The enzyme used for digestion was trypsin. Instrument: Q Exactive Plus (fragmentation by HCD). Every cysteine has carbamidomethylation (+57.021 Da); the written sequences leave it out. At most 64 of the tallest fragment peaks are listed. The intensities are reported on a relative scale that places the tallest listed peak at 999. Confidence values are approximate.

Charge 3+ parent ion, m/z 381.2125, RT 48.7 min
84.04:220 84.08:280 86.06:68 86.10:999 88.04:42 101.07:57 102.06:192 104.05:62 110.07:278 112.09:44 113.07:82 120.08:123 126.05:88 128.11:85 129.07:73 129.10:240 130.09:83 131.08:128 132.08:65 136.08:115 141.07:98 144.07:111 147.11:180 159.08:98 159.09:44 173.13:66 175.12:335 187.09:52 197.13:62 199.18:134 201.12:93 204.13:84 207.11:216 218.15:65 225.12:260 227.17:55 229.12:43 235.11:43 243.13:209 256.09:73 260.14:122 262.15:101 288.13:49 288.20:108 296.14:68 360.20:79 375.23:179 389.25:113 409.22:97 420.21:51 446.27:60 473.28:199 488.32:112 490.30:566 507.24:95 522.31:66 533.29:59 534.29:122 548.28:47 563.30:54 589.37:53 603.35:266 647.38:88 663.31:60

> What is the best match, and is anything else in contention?
ASHILISTDGK
Confidence in the match: high, 99%

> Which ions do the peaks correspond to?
{"y1": 147.11, "y2": 204.13, "y4": 420.21, "y5": 507.24, "b2": 159.08, "b3": 296.14, "b4": 409.22, "b5": 522.31, "y1-18": 129.10, "y1-17": 130.09, "b2-18": 141.07, "a2": 131.08, "Imm-K-17": 84.08, "Imm-L/I": 86.10, "Imm-D": 88.04, "Imm-H": 110.07}